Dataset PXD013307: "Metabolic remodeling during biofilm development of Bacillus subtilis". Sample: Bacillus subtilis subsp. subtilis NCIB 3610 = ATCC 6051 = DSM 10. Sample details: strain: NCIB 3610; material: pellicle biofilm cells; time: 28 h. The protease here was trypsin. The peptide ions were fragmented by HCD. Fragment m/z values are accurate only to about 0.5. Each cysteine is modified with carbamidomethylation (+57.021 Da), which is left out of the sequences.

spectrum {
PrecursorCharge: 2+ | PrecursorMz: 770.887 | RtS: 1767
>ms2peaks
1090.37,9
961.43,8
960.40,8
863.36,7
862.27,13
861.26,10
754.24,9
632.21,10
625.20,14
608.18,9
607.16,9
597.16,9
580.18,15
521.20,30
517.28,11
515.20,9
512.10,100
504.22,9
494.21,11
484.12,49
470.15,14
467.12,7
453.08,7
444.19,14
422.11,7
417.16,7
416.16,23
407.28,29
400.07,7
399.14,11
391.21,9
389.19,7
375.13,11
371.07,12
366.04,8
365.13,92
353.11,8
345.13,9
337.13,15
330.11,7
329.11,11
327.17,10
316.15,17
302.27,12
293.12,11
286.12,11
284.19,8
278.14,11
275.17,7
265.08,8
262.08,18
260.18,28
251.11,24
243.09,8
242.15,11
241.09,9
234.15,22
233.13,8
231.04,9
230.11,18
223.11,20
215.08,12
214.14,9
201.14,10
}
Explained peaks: 512.10 -> b9++ | 260.18 -> y2-H2O+ | 416.16 -> a4+ | 444.19 -> b4+ | 329.11 -> b3+ | 278.14 -> y2+ | 242.15 -> b2+ | 214.14 -> a2+ | 391.21 -> y3+ | 607.16 -> b5+ or y10++
Likeliest peptide: KLSDYAESQQLMK - strong
Modified residues: none
Molecular formula: C66H109N17O23S
Calculated mass: 1539.7603 Da
Explained intensity: 23%
Bond coverage: 6 of 12
Observed mass: 1539.759 Da
Residues the ladder does not order: K1-L2, Y5-Q9, M12-K13